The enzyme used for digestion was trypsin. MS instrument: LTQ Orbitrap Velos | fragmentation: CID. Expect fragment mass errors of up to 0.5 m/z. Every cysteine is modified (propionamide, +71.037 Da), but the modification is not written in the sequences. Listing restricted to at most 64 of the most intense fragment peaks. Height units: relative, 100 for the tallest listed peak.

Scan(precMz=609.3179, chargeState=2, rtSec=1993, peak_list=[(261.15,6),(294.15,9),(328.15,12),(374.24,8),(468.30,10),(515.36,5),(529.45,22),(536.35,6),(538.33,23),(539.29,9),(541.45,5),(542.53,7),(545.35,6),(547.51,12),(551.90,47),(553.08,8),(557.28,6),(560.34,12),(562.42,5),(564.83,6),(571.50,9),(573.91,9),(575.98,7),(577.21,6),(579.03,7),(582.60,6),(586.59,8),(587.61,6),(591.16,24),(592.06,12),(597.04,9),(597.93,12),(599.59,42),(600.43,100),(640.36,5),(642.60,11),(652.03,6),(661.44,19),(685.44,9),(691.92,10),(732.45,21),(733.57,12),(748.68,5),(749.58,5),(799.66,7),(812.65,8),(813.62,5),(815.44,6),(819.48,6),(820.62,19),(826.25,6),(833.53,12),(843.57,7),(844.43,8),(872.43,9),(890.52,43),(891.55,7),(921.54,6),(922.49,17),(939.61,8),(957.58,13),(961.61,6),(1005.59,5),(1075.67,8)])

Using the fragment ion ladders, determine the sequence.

The neutral mass is 1216.621 Da for the 2+ precursor at m/z 609.3179.

y-ion series, C-terminus onward, starting at 19.018 (water plus a proton):
y 261.15: +242.13 = possibly E + L/I, or K/Q + N
y 374.24: +113.09 = L/I
y 560.34: +186.10 = W
y 661.44: +101.10 = T
y 732.45: +71.01 = A
y 833.53: +101.08 = T
y 890.52: +56.99 = G
y 961.61: +71.09 = A
y 1075.67: +114.06 = a gap consistent with N, or G + G
From the last y ion up to MH+: 141.96 = a gap consistent with A + A

b series, N-terminal end first, starting from the mass of a proton (1.007):
b 328.15: +327.14 = a stretch that the mass alone does not identify
b 557.28: +229.13 = possibly D + N, or K/Q + T
b 844.43: +287.15 = possibly C(+71.04) + L/I, or M + R, or T + W
b 957.58: +113.15 = L/I
Final b -> MH+ less water: 242.04 = possibly E + L/I, or K/Q + N

Putting the steps together: [gap 141.96][gap 114.06]AGTATWL[gap 242.13]. This is not a full sequence. Mass does not tell L from I, so L stands for either.

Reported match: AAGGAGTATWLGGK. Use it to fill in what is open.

141.96 Da is AA, whose residues add up to 142.074.
114.06 Da is GG, whose residues add up to 114.043.
242.13 Da is GGK, whose residues add up to 242.138.
Its calculated mass is 1216.620 Da, and the precursor gives 1216.621.

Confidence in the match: almost certain
Interpreted peaks: y3 261.15, b5 328.15, y4 374.24, b7-H2O 468.30, y12^2 538.33, b8 557.28, y5 560.34, y13^2 573.91, prec-H2O^2 600.43, b9-H2O 640.36, y6 661.44, y7 732.45, y7 M+1 733.57, y8-H2O 815.44, y8 833.53, b10 844.43, y9 890.52, y9 M+1 891.55, b11-H2O 939.61, b11 957.58, y10 961.61, y12 1075.67